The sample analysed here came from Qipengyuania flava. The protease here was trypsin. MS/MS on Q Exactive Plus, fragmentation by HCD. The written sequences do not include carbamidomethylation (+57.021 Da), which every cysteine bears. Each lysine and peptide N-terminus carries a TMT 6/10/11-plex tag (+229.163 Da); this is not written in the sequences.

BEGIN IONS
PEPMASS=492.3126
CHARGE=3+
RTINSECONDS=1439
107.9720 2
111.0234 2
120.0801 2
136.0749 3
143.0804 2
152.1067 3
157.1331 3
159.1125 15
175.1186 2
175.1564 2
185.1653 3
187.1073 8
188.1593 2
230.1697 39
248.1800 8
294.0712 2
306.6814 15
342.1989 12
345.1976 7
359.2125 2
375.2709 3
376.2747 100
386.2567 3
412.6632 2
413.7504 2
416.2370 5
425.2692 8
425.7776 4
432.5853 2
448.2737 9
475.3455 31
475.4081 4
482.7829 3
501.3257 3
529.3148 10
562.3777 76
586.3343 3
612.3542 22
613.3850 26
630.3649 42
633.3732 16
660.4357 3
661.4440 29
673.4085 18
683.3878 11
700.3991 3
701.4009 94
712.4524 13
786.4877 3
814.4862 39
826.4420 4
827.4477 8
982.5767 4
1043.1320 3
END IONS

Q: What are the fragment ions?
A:
- 159.1125: internal VS-CO
- 187.1073: internal VS
- 230.1697: tag ion
- 359.2125: b1
- 376.2747: y1
- 416.2370: b2
- 475.3455: y2
- 501.3257: a3
- 529.3148: b3
- 562.3777: y3
- 612.3542: b4-H2O
- 630.3649: b4
- 661.4440: y4
- 673.4085: a5
- 683.3878: b5-H2O
- 701.4009: b5
- 786.4877: a6
- 814.4862: b6
- 982.5767: b8-H2O

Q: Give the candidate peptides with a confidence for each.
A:
1. EGLTAIVSVK (prob. 99%)

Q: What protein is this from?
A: DNA gyrase subunit B (gyrB, A0A5P6N9I1), residues 350 to 359.